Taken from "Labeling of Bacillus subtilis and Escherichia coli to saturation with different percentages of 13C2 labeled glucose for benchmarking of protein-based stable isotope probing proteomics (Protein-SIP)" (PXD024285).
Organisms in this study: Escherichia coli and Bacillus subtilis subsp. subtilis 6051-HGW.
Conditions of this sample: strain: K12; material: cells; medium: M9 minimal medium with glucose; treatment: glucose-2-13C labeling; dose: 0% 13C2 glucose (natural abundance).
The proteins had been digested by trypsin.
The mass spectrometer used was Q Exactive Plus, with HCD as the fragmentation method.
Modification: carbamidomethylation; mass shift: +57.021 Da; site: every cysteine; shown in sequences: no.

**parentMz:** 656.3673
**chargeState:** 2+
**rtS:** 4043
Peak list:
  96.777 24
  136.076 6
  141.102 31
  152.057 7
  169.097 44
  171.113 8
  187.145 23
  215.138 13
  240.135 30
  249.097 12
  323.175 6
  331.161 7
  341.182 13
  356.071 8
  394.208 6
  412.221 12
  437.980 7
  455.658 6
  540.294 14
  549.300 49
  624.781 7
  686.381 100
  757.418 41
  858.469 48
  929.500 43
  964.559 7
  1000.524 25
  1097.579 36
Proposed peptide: ITPAATAPELTAR
Confidence: 0.99
Precursor error: +0.5 ppm; Bond coverage: 5 of 12; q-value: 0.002; Precursor neutral mass: 1310.720 Da; Specificity: one end was not made by the enzyme; Residues whose order the peaks leave open: I1-T2, P3-A4, P8-R13
Ion assignments:
141.102  internal PA-CO
169.097  internal PA
187.145  a2
215.138  b2
240.135  internal PAA
341.182  internal TPAA
412.221  internal PAATA
540.294  y11-H2O++
549.300  y11++
686.381  y6
757.418  y7
858.469  y8
929.500  y9